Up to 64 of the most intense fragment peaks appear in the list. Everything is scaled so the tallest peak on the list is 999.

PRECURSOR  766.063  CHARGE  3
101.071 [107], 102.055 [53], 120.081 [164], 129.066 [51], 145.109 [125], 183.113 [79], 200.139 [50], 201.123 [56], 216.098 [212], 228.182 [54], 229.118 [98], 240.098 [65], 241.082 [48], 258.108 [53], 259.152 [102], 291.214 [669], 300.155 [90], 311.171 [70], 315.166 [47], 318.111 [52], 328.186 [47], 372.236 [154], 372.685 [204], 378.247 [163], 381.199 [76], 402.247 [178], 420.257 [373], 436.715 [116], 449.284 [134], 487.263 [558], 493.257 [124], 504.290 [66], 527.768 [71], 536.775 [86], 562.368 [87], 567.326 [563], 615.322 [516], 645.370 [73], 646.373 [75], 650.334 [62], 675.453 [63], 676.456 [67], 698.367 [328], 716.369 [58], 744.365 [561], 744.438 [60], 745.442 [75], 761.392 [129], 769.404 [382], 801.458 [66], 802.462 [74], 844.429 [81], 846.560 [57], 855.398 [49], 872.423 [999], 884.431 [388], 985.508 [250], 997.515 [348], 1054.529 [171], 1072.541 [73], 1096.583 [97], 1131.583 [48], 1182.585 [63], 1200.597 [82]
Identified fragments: 291.21 [y1]; 420.26 [y2]; 567.33 [y3]; 698.37 [y4]; 769.40 [y5]; 884.43 [y6]; 997.52 [y7]; 1096.58 [y8]; 259.15 [b1]; 372.24 [b2]; 487.26 [b3]; 615.32 [b4]; 744.37 [b5]; 872.42 [b6]; 985.51 [b7]; 1072.54 [b8]; 1200.60 [b9]; 402.25 [y2-H2O]; 855.40 [b6-NH3]; 1054.53 [b8-H2O]; 1182.59 [b9-H2O]; 716.37 [a5]; 844.43 [a6]; 183.11 [LS-H2O internal]; 201.12 [LS internal]; 216.10 [SQ internal]; 229.12 [LD internal]; 240.10 [QE-H2O internal]; 258.11 [QE internal]; 300.16 [LDA internal]; 315.17 [SQV internal]; 318.11 [DAM internal]; 328.19 [VLD internal]; 101.07 [imm Q]; 102.06 [imm E]; 120.08 [imm F]; 145.11 [cleaved tag]
Sequences that fit:
1. [+144.1021]-NLDQEQLSQVLDAMFEK[+144.1021], probability 99%
Explained intensity: 79%
Bonds covered: 16 of 16
Source protein: cAMP-dependent protein kinase type II-alpha regulatory subunit (Prkar2a, P12367)
Residues: 139-155
Residues whose order the peaks leave open: none

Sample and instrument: Sample origin: Mus musculus. Digestion was done with trypsin. Measured on Q Exactive.